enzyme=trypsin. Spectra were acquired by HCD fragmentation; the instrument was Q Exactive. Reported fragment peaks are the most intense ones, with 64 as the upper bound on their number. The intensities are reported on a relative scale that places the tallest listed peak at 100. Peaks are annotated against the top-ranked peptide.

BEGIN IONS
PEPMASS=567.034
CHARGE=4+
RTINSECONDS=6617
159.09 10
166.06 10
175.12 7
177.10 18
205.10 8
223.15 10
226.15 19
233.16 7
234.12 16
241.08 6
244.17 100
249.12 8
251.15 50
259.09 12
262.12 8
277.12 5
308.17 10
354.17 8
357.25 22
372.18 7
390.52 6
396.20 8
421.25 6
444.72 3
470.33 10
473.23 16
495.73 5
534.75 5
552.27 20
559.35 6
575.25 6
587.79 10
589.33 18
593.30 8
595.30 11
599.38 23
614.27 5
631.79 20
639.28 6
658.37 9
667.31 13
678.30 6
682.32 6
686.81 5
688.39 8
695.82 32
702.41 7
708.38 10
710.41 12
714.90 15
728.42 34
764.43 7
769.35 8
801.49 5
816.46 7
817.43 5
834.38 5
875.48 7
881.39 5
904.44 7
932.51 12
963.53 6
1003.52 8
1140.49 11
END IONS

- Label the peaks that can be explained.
  y(2) = 244.17, b(2) = 251.15, y(6) = 728.42, b(14)^2 = 695.82, y(5) = 599.38, y(3) = 357.25, b(12)^2 = 631.79, y(2)-H2O = 226.15, GF-CO internal = 177.10, b(10)^2 = 473.23, b(13)^2 = 667.31, y(8) = 932.51, EE internal = 259.09, y(6)-H2O = 710.41, y(4) = 470.33, b(3) = 308.17, immonium W = 159.09, a(2) = 223.15, b(15)^2 = 769.35, b(6) = 593.30, FE-CO internal = 249.12, EEI-H2O internal = 354.17, GF internal = 205.10, EEI internal = 372.18, y(7) = 875.48, b(4) = 421.25, EE-H2O internal = 241.08, b(14)-H2O^2 = 686.81, FE internal = 277.12, b(9)^2 = 444.72

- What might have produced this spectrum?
  LHGLGDTGHGWMAGFEEILPK
P(correct): 0.99

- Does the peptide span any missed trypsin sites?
  No missed sites.

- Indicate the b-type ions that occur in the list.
  b2, b3, b4, b6, b9, b10, b12, b13, b14 and b15.

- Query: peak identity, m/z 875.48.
  For m/z 875.48, the assignment is y(7): the last 7 residues (FEEILPK), charge 1+.